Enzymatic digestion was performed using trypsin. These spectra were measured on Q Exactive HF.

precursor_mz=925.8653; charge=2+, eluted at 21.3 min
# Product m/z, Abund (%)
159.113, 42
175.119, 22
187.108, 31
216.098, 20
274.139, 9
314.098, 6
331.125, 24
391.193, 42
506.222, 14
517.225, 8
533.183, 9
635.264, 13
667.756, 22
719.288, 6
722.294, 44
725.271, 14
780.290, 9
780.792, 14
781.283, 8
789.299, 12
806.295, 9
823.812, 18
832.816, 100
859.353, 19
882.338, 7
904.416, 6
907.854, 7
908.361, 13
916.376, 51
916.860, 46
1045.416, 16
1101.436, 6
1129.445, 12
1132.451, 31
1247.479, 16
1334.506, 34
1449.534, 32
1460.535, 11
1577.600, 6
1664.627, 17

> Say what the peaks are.
y1 +R (175.119); y3 +SE (391.193); y4 +D (506.222); y5 +E (635.264); y6 +S (722.294); y7 +H (859.353); y8 +G (916.376); y9 +E (1045.416); y10 +S (1132.451); y11 +D (1247.479); y12 +S (1334.506); y12(2+) (667.756); y13 +D (1449.534); y13(2+) (725.271); y14 +Q (1577.600); y14(2+) (789.299); y15 +S (1664.627); y15(2+) (832.816); b2 +SV (187.108); b3 +S (274.139); b5 +QD (517.225); b7 +SD (719.288); b11 (1129.445); b14 +SED (1460.535); y14-H2O(2+) (780.290); y14-NH3(2+) (780.792); y15-H2O(2+) (823.812); a2 (159.113); a11 (1101.436); prec-H2O(2+) (916.860); int(SQ) (216.098); int(SQD) (331.125)

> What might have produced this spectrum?
SVSQDSDSEGHSEDSER
Conf.: 99%

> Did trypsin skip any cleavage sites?
No site was missed.

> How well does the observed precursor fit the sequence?
Error -2.0 ppm vs. calculated m/z 925.8672.

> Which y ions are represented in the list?
y1, y3, y4, y5, y6, y7, y8, y9, y10, y11, y12, y13, y14 and y15.